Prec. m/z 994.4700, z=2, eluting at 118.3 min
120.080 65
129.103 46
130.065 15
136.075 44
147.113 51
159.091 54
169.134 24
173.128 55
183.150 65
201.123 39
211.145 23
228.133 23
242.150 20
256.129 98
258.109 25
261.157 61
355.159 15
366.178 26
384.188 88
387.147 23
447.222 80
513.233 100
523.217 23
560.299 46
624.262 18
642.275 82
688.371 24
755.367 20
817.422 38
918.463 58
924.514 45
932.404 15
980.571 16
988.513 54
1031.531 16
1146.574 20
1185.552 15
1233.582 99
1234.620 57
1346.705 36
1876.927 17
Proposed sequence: [Formyl]-NLQEEISDLTEQLGEGGK
Estimated confidence: 0.85
Other possibilities: something else (confidence 0.15)
Mods: formylation on the N-terminus
Formula: C82H134N22O35
Monoisotopic mass: 1986.9382 Da
Precursor mass error: -6.4 ppm
Share of listed intensity explained: 65%
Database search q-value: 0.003
Observed mass: 1986.925 Da
Stretches of unproven order: N1-L2, T10-E11, G14-E15
Annotation: [(147.113, "y1"), (261.157, "y3"), (447.222, "y5"), (560.299, "y6"), (688.371, "y7"), (918.463, "y9"), (1031.531, "y10"), (1146.574, "y11"), (1233.582, "y12"), (1346.705, "y13"), (256.129, "b2"), (384.188, "b3"), (513.233, "b4"), (642.275, "b5"), (755.367, "b6"), (129.103, "y1-H2O"), (366.178, "b3-H2O"), (624.262, "b5-H2O"), (228.133, "a2"), (173.128, "IS-CO internal"), (201.123, "IS internal"), (242.150, "LQ internal"), (258.109, "QE internal")]

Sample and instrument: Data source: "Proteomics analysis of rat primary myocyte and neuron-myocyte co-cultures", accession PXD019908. The sample is from Rattus norvegicus. Recorded for this sample: material: neonatal cardiomyocyte and sympathetic neuron co-culture cells; treatment: co-culture with sympathetic stellate neurons. Protein digestion was performed with trypsin. These spectra were measured on Q Exactive.